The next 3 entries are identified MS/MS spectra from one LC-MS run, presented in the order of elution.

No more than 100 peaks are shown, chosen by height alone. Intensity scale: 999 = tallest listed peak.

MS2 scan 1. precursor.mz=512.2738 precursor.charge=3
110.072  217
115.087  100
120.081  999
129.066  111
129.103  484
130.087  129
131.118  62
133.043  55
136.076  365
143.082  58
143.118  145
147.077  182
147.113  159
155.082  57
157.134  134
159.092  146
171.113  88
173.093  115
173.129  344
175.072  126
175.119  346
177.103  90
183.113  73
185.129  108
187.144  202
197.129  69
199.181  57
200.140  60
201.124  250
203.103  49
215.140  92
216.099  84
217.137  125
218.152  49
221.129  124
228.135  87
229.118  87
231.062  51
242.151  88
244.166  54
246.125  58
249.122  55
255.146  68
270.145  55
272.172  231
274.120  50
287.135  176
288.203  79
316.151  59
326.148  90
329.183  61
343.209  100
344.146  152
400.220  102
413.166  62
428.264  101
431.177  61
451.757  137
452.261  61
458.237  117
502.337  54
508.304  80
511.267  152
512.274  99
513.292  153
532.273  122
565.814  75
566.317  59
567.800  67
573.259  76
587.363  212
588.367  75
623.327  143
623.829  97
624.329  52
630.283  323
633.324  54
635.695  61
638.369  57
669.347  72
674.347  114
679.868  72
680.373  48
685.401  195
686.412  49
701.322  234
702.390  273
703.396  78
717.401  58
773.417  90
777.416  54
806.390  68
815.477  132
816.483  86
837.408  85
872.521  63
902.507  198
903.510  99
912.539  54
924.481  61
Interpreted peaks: 147.077 (a2+), 175.072 (b2+), 175.119 (y1+), 270.145 (b3-H2O+), 451.757 (y8++), 452.261 (y8++ M+1), 508.304 (y9++), 565.814 (y10++), 566.317 (y10++ M+1), 587.363 (y5+), 588.367 (y5+ M+1), 623.327 (y11++), 623.829 (y11++ M+1), 624.329 (y11++ M+2), 679.868 (y12++), 680.373 (y12++ M+1), 702.390 (y6+), 703.396 (y6+ M+1), 815.477 (y7+), 816.483 (y7+ M+1), 902.507 (y8+), 903.510 (y8+ M+1)
Best hit: SSLDDLSIDGQVKR isolated at M+2 [very strong, 99%]

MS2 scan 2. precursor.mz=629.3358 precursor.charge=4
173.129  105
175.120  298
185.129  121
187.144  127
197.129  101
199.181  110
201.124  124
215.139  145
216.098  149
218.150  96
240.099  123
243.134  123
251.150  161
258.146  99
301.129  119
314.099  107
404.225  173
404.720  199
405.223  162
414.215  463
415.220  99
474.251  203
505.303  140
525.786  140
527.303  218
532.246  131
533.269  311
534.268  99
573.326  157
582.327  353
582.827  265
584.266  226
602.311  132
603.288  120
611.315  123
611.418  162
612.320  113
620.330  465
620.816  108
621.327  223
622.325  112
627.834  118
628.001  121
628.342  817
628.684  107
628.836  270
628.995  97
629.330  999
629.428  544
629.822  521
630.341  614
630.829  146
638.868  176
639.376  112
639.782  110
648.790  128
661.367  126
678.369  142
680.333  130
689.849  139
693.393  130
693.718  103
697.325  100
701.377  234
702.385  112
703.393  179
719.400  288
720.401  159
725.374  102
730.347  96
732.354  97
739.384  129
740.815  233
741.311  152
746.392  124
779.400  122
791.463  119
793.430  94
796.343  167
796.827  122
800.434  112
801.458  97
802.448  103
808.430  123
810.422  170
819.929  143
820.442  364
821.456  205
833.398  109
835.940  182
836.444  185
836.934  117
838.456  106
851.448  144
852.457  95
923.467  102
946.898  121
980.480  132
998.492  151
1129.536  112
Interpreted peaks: 185.129 (b2+), 201.124 (y2-NH3+), 218.150 (y2+), 258.146 (internal-SVA), 505.303 (y5+), 525.786 (b9++), 573.326 (b10-H2O++), 582.327 (b10++), 582.827 (b10++ M+1), 602.311 (y6-H2O+), 620.330 (y6+), 638.868 (b11++), 701.377 (y7-H2O+), 702.385 (y7-H2O+ M+1), 703.393 (b12++), 719.400 (y7+), 720.401 (y7+ M+1), 802.448 (y8-H2O+), 820.442 (y8+), 821.456 (b7+), 980.480 (y9+)
Best hit: ALHKELETQLLEQC[+57.0215]TVDTSVAK isolated at M+1 [strong, 90%]

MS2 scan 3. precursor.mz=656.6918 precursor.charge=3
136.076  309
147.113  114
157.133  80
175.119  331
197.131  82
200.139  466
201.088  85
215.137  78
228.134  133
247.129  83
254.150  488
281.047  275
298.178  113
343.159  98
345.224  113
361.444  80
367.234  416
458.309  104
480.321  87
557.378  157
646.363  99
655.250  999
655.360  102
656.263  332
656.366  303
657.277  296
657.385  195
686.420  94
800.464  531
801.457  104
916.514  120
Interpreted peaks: 175.119 (y1+), 200.139 (internal-NI-CO), 228.134 (internal-NI), 254.150 (b2+), 343.159 (internal-NLD), 345.224 (y3+), 367.234 (b3+), 458.309 (y4+), 480.321 (b4+), 557.378 (y5+), 686.420 (y6+), 800.464 (y7+)
Best hit: [+26.0157]-LNIISNLDC[+57.0215]VNEVIGIR [strong, 90%]

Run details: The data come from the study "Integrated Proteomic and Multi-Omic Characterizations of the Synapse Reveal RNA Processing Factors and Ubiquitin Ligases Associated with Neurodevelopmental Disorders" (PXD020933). The study covers Homo sapiens and Mus musculus. Sample conditions: strain: hiPSC-derived induced neurons; material: induced neurons; time: 3 weeks; extract: postsynaptic density fraction. Peptides were produced with trypsin as the protease. Fragmentation: HCD; instrument: Q Exactive.